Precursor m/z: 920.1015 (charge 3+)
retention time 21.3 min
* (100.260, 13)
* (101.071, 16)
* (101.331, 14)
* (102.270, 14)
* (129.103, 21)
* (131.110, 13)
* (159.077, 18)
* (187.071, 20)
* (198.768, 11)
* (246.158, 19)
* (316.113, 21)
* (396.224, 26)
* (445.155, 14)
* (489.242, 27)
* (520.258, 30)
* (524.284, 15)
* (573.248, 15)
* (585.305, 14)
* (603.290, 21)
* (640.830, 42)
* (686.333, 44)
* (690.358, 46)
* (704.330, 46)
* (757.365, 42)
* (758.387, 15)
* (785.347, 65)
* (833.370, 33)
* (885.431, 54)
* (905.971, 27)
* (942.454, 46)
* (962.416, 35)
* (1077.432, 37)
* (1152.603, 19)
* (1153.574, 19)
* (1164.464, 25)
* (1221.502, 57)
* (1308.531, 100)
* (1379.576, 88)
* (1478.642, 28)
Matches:
  DAEEKIAQGPLQVASGSDEETNGGEAR, 99%
Chemical formula: C111H180N34O48
Theoretical neutral mass: 2757.2689 Da
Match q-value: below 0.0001
Protein: Translation initiation factor IF-2 (infB, A0A8S0W4N6)
Protein positions: 81-107
Stretches of unproven order: D1-A2, G23-E25, A26-R27
Interpreted peaks:
246.158	y2
489.242	y5
603.290	y6
704.330	y7
833.370	y8
962.416	y9
1077.432	y10
1164.464	y11
1221.502	y12
1308.531	y13
1379.576	y14
1478.642	y15
187.071	b2
316.113	b3
445.155	b4
573.248	b5
686.333	b6
757.365	b7
885.431	b8
942.454	b9
520.258	b10^2
1152.603	b11
640.830	b12^2
690.358	b13^2
159.077	a2
396.224	int QGPL
101.071	Imm-Q

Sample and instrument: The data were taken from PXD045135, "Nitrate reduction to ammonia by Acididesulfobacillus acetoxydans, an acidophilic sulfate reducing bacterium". The specimen is from Acididesulfobacillus acetoxydans. Cells sonicated, proteins reduced, alkylated, captured by protein aggregation capture, trypsin digested, C8 cleanup; nanoLC EASY-nLC1000 C18 50 min gradient, Orbitrap Exploris 480 DDA, MaxQuant LFQ. Experimental condition: strain: DSM 29876; material: cells; medium: anoxic basal medium with glycerol and yeast extract; time: mid-exponential phase; treatment: sulfate as electron acceptor (20 mM sulfate). Peptides were produced with trypsin as the protease. Spectra were acquired by HCD fragmentation; the instrument was Orbitrap Exploris 480.